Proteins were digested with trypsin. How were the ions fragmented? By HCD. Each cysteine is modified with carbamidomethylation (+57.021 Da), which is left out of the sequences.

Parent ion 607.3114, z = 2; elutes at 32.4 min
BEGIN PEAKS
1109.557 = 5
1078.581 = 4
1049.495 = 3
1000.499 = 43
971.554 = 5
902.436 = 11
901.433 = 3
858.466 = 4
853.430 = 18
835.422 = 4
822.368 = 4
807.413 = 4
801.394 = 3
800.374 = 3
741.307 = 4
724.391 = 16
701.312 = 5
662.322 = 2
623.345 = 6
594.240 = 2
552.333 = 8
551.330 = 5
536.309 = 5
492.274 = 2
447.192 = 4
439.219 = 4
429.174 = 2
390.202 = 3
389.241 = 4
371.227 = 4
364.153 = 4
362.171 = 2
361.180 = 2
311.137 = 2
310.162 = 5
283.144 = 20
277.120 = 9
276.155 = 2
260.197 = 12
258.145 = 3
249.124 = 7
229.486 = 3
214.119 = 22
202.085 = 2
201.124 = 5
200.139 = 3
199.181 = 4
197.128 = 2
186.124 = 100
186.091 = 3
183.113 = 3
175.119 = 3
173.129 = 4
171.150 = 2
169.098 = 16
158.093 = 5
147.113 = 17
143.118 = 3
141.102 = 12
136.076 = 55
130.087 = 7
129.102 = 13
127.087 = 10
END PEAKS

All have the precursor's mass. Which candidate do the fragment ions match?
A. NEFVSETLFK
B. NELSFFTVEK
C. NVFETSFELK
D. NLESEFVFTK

The answer is C. Match counts for b and y ions: 2 for A, 3 for B, 9 for C and 1 for D.

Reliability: 0.99
Peak identities: 147.113 -> y1+; 260.197 -> y2+; 389.241 -> y3+; 536.309 -> y4+; 623.345 -> y5+; 724.391 -> y6+; 853.430 -> y7+; 1000.499 -> y8+; 214.119 -> b2+; 129.102 -> y1-H2O+; 130.087 -> y1-NH3+; 371.227 -> y3-H2O+; 835.422 -> y7-H2O+; 1049.495 -> b9-H2O+; 186.124 -> a2+; 249.124 -> internal FE-CO; 277.120 -> internal FE; 364.153 -> internal SFE; 390.202 -> internal FEL